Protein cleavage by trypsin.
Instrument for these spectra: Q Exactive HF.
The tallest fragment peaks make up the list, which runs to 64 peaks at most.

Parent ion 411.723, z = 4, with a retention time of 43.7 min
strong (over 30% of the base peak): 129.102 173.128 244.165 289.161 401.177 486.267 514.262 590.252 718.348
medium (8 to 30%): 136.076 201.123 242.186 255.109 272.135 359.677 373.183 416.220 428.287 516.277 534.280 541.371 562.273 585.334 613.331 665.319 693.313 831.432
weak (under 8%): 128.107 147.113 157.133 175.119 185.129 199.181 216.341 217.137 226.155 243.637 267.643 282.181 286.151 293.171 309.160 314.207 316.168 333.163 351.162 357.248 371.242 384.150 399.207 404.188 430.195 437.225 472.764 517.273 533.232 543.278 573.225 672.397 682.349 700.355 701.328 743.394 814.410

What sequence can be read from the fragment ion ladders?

With a charge of 4+, the precursor at m/z 411.723 amounts to 1642.863 Da as a neutral molecule.

The y series is read from the C-terminus and starts from water plus a proton (19.018):
y1 175.119: +156.101 = R
y2 289.161: +114.042 = N
y3 404.188: +115.027 = D
y4 533.232: +129.044 = E
y5 590.252: +57.020 = G
y6 718.348: +128.096 = K
y7 831.432: +113.084 = L/I
Delta (MH+ - last y): 812.44 = a gap of unknown composition

For the b series, read from the N-terminus and start from a proton (1.007):
b2 272.135: +271.128 = a gap consistent with D + R
b3 401.177: +129.042 = E
b4 514.262: +113.085 = L/I
b5 613.331: +99.069 = V
b6 700.355: +87.024 = S

Between the cleavages of b 700.355 and y 831.432, by the precursor mass: 113.09 = L/I

So far the sequence reads (271.128 Da)ELVSLLKGEDNR, with masses in place of the unread parts. Leu and Ile weigh the same, so both are written L.

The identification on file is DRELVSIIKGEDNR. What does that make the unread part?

271.128: DR, 271.128 by calculation
Whole peptide: calculated 1642.864 Da, measured 1642.863.

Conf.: secure, 99%
Fragment matches: 175.12 (y1), 289.16 (y2), 404.19 (y3), 533.23 (y4), 590.25 (y5), 718.35 (y6), 359.68 (y6²⁺), 831.43 (y7), 416.22 (y7²⁺), 472.76 (y8²⁺), 516.28 (y9²⁺), 272.14 (b2), 401.18 (b3), 514.26 (b4), 613.33 (b5), 700.36 (b6), 573.23 (y5-NH3), 701.33 (y6-NH3), 351.16 (y6-NH3²⁺), 814.41 (y7-NH3), 255.11 (b2-NH3), 384.15 (b3-NH3), 682.35 (b6-H2O), 373.18 (a3), 486.27 (a4), 585.33 (a5), 173.13 (int. SI-CO), 201.12 (int. SI), 242.19 (int. IK), 286.15 (int. RE), 314.21 (int. SII), 430.20 (int. KGED)